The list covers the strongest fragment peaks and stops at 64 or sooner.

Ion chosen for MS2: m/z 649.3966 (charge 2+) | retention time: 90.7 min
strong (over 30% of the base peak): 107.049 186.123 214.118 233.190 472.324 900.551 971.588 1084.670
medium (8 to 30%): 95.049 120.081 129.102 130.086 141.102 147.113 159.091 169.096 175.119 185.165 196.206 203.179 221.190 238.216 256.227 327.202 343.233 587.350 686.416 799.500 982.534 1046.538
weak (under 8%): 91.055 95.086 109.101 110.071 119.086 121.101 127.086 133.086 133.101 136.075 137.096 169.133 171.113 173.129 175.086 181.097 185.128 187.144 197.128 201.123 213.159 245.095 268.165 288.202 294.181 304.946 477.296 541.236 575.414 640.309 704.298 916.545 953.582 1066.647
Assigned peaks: 175.119: y1; 185.128: internal IA; 185.165: internal VI-CO; 186.123: a2; 213.159: internal VI; 214.118: b2; 288.202: y2; 327.202: b3; 472.324: y4; 477.296: y9-H2O^2; 587.350: y5; 686.416: y6; 799.500: y7; 900.551: y8; 953.582: y9-H2O; 971.588: y9; 1084.670: y10
ID: NVIATLVDALIR (confident)
Modifications: none
Elemental formula: C58H104N16O17
Calculated monoisotopic mass: 1296.7765 Da
Bond coverage: 9 of 11
Protein match: Fibrinogen C-terminal domain-containing protein (DPMN_165562, A0A9D4EXU6)
Position in protein: 54-65
Species: Dreissena polymorpha
Observed mass: 1296.779 Da
Order taken from the database: N1-V2, A9-L10

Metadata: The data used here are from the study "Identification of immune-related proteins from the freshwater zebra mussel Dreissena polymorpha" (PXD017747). Taxon: Dreissena polymorpha. For digestion, trypsin was used. The data come from Q Exactive HF.